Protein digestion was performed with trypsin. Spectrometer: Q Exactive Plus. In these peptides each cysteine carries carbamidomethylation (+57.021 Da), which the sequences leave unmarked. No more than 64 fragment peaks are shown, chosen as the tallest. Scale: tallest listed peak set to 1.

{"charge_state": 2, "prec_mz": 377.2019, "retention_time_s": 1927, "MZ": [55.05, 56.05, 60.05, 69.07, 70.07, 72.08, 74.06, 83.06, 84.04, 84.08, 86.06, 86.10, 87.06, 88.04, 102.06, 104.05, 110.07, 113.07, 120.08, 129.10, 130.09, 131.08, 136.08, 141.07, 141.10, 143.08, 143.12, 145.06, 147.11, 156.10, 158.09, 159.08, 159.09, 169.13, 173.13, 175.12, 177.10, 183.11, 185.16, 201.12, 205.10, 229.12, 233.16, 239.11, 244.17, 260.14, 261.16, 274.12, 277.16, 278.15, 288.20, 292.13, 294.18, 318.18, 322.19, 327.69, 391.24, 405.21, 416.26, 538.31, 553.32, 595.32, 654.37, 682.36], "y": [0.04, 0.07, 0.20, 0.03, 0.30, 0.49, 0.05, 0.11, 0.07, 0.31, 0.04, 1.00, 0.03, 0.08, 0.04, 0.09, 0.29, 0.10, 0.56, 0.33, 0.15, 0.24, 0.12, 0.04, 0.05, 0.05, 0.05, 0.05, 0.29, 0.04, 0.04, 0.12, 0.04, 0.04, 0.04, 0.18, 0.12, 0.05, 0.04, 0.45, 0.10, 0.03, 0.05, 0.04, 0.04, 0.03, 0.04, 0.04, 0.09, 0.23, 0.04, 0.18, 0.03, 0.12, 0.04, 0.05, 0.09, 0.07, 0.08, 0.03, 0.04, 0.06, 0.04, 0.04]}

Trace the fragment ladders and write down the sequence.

The neutral mass calculated from the precursor m/z 377.2019 and charge 2+ is 752.389 Da.

y ladder, read from the C-terminal end, beginning with water plus a proton (19.018):
y1 147.11: +128.09 = K
y2 278.15: +131.04 = M
y3 391.24: +113.09 = L/I
y4 538.31: +147.07 = F
y5 595.32: +57.01 = G
y6 682.36: +87.04 = S
From: last y ion; to: whole peptide (MH+); difference: 71.04 = A

The spectrum matches ASGFLMK, whose calculated mass is 752.389 Da. The steps do not tell L from I, so the letters chosen there are not shown by the ladders.

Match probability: 0.99
Fragment assignments: 60.05 imm. S, 84.08 imm. K-NH3, 86.10 imm. L/I, 104.05 imm. M, 120.08 imm. F, 129.10 y1-H2O, 130.09 y1-NH3, 131.08 a2, 141.07 b2-H2O, 147.11 y1, 159.08 b2, 260.14 y2-H2O, 274.12 int SGF-H2O, 278.15 y2, 292.13 int SGF, 318.18 int GFL, 391.24 y3, 405.21 int SGFL, 538.31 y4, 595.32 y5, 682.36 y6